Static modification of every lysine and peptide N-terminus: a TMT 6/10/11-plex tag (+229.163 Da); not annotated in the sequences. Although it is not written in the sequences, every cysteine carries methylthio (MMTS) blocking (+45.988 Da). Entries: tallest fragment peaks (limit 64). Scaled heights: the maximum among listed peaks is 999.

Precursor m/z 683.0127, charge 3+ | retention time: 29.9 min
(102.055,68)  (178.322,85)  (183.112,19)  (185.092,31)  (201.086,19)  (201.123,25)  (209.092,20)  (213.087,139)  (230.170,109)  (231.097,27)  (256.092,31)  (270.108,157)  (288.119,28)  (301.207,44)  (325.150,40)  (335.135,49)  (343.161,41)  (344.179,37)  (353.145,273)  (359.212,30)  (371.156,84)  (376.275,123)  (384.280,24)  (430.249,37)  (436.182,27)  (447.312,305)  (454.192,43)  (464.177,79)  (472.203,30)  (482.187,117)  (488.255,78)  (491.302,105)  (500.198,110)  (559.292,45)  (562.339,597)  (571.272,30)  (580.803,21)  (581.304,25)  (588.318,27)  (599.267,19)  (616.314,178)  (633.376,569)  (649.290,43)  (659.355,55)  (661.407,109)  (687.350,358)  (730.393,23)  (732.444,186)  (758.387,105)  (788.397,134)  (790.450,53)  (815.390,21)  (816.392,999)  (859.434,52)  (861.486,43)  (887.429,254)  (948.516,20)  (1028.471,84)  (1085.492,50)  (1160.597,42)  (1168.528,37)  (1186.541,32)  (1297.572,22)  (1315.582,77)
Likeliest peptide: EEQAEPDGTEVADKA
How sure: 99%
Could also be: none
Molecular formula: C80[13C]8H141N19[15N]2O34 | Precursor error: +0.2 ppm | Explained intensity: 69% | Cleavages seen: 12 of 14 | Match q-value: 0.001 | Neutral mass: 2046.016 Da | Residues the ladder does not order: P6-D7, K14-A15
Fragment annotation:
102.055: Imm-E
185.092: int(PD-CO)
201.086: int(AE)
213.087: int(PD)
230.170: intact tag
231.097: int(TE)
270.108: int(PDG)
288.119: int(GTE)
359.212: b1
371.156: int(PDGT)
447.312: y2
488.255: b2
500.198: int(PDGTE)
562.339: y3
588.318: a3
599.267: int(PDGTEV)
616.314: b3
633.376: y4
659.355: a4
687.350: b4
732.444: y5
788.397: a5
816.392: b5
861.486: y6
1028.471: b7
1085.492: b8
1168.528: b9-H2O
1186.541: b9
1297.572: b10-H2O
1315.582: b10

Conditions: The biological material was derived from Mus musculus. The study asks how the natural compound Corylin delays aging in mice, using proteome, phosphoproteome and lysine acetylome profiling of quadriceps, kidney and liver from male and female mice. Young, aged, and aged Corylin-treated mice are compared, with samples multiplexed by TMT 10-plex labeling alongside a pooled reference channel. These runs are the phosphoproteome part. Sample details: strain: C57BL/6J; material: quadriceps muscle; extract: TiO2 phosphopeptide enrichment (acetyl-lysine flow-through); sex: female; mixed groups: young, aged, aged + Corylin, pooled reference. The peptides come from proteins digested with trypsin. Acquired on Orbitrap Fusion Lumos.